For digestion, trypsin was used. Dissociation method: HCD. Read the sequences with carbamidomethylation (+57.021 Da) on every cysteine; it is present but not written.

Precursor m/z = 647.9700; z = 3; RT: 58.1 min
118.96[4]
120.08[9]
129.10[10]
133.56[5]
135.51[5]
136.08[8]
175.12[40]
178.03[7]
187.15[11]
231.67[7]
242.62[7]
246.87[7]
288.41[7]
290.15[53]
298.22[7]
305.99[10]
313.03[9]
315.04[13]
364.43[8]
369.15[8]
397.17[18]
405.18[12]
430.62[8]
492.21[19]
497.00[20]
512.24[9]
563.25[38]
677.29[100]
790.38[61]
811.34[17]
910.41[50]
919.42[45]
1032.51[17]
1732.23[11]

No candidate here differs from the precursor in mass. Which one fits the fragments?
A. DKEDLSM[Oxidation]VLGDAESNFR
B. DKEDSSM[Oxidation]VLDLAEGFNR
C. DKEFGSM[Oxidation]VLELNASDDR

Candidate C, DKEFGSM[Oxidation]VLELNASDDR.

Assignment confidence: almost certain
Peaks accounted for: immonium F = 120.08; y1+ = 175.12; y2+ = 290.15; b7-H2O++ = 397.17; y3+ = 405.18; y4+ = 492.21; b9++ = 512.24; y5+ = 563.25; y6+ = 677.29; y7+ = 790.38; b7+ = 811.34; b8+ = 910.41; y8+ = 919.42; y9+ = 1032.51